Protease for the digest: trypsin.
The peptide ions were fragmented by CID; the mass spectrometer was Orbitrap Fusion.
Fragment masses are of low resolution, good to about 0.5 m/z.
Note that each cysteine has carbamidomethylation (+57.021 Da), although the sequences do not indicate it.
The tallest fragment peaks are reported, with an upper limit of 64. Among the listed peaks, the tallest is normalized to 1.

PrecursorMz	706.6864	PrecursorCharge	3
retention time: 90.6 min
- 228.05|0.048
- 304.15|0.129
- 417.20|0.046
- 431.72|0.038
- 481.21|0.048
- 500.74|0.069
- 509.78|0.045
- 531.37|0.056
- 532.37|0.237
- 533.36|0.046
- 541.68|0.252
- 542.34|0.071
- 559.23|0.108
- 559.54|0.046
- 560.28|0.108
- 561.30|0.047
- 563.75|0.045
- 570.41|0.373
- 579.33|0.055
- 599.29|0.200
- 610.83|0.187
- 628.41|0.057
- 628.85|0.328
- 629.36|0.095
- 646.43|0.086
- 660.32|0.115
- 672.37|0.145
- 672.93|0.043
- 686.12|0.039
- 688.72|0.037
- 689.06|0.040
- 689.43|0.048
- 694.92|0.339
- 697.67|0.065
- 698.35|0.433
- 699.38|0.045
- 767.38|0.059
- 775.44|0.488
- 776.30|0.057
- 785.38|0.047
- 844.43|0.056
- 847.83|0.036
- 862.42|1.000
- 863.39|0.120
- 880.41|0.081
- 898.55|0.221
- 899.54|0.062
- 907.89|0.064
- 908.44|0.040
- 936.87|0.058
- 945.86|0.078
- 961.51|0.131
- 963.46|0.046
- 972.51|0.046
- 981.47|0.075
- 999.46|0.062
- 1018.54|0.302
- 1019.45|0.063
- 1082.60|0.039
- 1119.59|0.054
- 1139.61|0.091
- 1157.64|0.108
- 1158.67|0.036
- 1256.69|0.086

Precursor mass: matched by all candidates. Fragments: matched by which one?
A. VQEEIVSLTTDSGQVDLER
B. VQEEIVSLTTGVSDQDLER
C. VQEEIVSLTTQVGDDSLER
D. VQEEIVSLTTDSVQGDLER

Candidate B.

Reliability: 99%
Ion assignments: y7 (862.42); y6 (775.44); b6 (698.35); b11-H2O²⁺ (570.41); b12²⁺ (628.85); y9 (1018.54); y4 (532.37); b8 (898.55); b5 (599.29); y11²⁺ (610.83); b13²⁺ (672.37); y8 (961.51); y2 (304.15); y7 iso1 (863.39); y5 (660.32); y10²⁺ (560.28); b11 (1157.64); b11-H2O (1139.61); b12 (1256.69); b8-H2O (880.41); b17²⁺ (907.89); y9 iso1 (1019.45); b9 (999.46); b8 iso1 (899.54); b7-H2O (767.38); y6 iso1 (776.30); y7-H2O (844.43); b11²⁺ (579.33); y10 (1119.59); b2 (228.05); b7 (785.38); y3 (417.20); b18²⁺ (972.51); y4 iso1 (533.36); b18-H2O²⁺ (963.46); b6 iso1 (699.38); y9²⁺ (509.78); b10-H2O (1082.60); y7²⁺ (431.72); b11 iso1 (1158.67)